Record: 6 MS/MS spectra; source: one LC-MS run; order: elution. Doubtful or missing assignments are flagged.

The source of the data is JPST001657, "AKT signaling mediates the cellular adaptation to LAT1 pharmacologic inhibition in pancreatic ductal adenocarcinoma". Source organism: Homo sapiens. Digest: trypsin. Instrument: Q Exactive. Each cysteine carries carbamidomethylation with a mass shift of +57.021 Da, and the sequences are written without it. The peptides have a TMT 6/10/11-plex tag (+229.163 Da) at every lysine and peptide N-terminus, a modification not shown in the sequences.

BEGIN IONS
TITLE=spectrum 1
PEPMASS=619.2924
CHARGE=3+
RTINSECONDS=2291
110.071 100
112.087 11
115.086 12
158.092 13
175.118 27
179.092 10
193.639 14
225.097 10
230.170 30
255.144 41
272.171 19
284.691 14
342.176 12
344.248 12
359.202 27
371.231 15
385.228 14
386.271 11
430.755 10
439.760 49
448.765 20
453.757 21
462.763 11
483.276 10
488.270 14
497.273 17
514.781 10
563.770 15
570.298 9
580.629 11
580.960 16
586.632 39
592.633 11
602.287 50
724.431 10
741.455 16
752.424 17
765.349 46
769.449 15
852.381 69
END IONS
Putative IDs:
1. RLS(ph)GGSHSYGGESPR	85%
2. RLSGGS(ph)HSYGGESPR	10%
Annotated peaks for the leading candidate:
* 110.07 = Imm-H
* 112.09 = Imm-R-17
* 158.09 = y_1-17
* 175.12 = y_1
* 193.64 = b_1^2+
* 225.10 = int. SH
* 230.17 = cleaved tag
* 255.14 = y_2-17
* 272.17 = y_2
* 284.69 = b_3-98^2+
* 342.18 = y_3-17
* 359.20 = y_3
* 385.23 = b_6-98^2+
* 386.27 = b_1
* 453.76 = b_7-98^2+
* 497.27 = b_8-98^2+
* 586.63 = parent-98^3+
* 602.29 = y_6
* 765.35 = y_7
* 769.45 = b_6-98
* 852.38 = y_8

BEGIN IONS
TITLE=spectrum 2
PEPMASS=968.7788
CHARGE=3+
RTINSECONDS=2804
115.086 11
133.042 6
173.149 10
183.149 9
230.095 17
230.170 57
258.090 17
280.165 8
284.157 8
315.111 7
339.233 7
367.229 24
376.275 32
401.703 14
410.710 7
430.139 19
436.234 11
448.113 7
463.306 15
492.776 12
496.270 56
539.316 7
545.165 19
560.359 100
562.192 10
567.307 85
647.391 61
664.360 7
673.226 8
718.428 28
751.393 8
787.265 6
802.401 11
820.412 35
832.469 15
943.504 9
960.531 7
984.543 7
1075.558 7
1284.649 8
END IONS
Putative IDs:
1. HEAPSS(ph)PISGQPCGDDQNASPSK	95%
Annotated peaks:
* 133.04 = Imm-C(cam)
* 230.10 = int. PC-28
* 230.17 = cleaved tag
* 258.09 = int. PC
* 284.16 = b_3^2+
* 315.11 = int. PCG
* 339.23 = a_1
* 367.23 = b_1
* 376.28 = y_1
* 410.71 = b_6-98^2+
* 430.14 = int. PCGD
* 448.11 = int. CGDD
* 463.31 = y_2
* 496.27 = b_2
* 539.32 = a_3
* 545.17 = int. PCGDD
* 560.36 = y_3
* 567.31 = b_3
* 647.39 = y_4
* 664.36 = b_4
* 673.23 = int. PCGDDQ
* 718.43 = y_5
* 751.39 = b_5
* 820.41 = b_6-98
* 832.47 = y_6
* 943.50 = y_7-17
* 960.53 = y_7
* 1075.56 = y_8

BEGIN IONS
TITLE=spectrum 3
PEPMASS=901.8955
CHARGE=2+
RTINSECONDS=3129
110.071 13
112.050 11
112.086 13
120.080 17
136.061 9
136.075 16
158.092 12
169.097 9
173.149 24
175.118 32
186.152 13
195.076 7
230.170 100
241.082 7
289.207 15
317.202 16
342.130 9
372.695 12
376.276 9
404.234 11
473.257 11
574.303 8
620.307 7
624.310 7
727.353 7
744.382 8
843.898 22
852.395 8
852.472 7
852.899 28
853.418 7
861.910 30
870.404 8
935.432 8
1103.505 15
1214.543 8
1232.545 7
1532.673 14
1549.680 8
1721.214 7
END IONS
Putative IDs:
1. SSS(ph)ESYTQSFQSR	85%
2. SSSES(ph)YTQSFQSR	10%
Annotated peaks for the leading candidate:
* 112.09 = Imm-R-17
* 120.08 = Imm-F
* 136.08 = Imm-Y
* 158.09 = y_1-17
* 175.12 = y_1
* 230.17 = cleaved tag
* 289.21 = a_1
* 317.20 = b_1
* 404.23 = b_2
* 473.26 = b_3-98
* 624.31 = y_5
* 852.40 = b_6-98
* 852.90 = parent-98^2+
* 853.42 = y_7
* 1103.51 = y_9
* 1214.54 = y_10-18
* 1232.55 = y_10

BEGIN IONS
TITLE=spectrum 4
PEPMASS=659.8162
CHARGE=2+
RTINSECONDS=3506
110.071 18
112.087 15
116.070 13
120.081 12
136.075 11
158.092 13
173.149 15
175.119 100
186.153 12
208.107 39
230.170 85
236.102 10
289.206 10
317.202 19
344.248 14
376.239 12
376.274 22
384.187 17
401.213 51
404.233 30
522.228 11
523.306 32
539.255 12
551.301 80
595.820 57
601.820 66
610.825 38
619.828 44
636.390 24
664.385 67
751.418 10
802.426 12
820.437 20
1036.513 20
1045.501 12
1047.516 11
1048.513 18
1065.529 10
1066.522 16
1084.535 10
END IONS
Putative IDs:
1. SSFLSS(ph)PER	99%
Annotated peaks:
* 112.09 = Imm-R-17
* 120.08 = Imm-F
* 158.09 = y_1-17
* 175.12 = y_1
* 230.17 = cleaved tag
* 289.21 = a_1
* 317.20 = b_1
* 376.24 = a_2
* 384.19 = y_3-17
* 401.21 = y_3
* 404.23 = b_2
* 523.31 = a_3
* 551.30 = b_3
* 610.83 = parent-98^2+
* 636.39 = a_4
* 664.39 = b_4
* 751.42 = b_5
* 820.44 = b_6-98

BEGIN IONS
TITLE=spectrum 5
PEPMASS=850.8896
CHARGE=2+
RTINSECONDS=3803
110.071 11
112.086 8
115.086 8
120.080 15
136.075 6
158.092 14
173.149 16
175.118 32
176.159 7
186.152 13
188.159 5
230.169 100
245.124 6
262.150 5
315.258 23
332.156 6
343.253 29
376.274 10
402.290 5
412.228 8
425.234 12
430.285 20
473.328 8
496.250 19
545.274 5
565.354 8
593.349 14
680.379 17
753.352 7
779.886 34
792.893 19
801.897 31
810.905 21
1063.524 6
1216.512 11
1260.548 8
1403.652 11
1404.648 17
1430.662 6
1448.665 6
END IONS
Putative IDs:
1. LSYSTS(ph)QEFSSR	70%
2. LSYST(ph)SQEFSSR	30%
Annotated peaks for the leading candidate:
* 112.09 = Imm-R-17
* 120.08 = Imm-F
* 136.08 = Imm-Y
* 158.09 = y_1-17
* 175.12 = y_1
* 230.17 = cleaved tag
* 245.12 = y_2-17
* 262.15 = y_2
* 315.26 = a_1
* 332.16 = y_3-17
* 343.25 = b_1
* 402.29 = a_2
* 430.29 = b_2
* 496.25 = y_4
* 565.35 = a_3
* 593.35 = b_3
* 680.38 = b_4
* 753.35 = y_6
* 801.90 = parent-98^2+
* 1260.55 = y_11-98

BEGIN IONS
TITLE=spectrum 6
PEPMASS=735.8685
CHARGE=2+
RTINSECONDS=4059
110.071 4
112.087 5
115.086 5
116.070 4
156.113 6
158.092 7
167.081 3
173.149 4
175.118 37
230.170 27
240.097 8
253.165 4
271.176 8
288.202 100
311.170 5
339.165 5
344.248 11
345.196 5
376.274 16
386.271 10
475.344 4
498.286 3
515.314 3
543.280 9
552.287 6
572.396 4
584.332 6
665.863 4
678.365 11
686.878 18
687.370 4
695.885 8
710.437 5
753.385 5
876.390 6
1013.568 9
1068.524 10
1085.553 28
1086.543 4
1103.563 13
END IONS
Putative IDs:
1. RES(ph)WISDIR	70%
2. RESWIS(ph)DIR	30%
Annotated peaks for the leading candidate:
* 112.09 = Imm-R-17
* 158.09 = y_1-17
* 175.12 = y_1
* 230.17 = cleaved tag
* 271.18 = y_2-17
* 288.20 = y_2
* 386.27 = b_1
* 498.29 = b_2-17
* 515.31 = b_2
* 543.28 = b_7-98^2+
* 584.33 = b_3-98
* 686.88 = parent-98^2+
* 1085.55 = b_7-98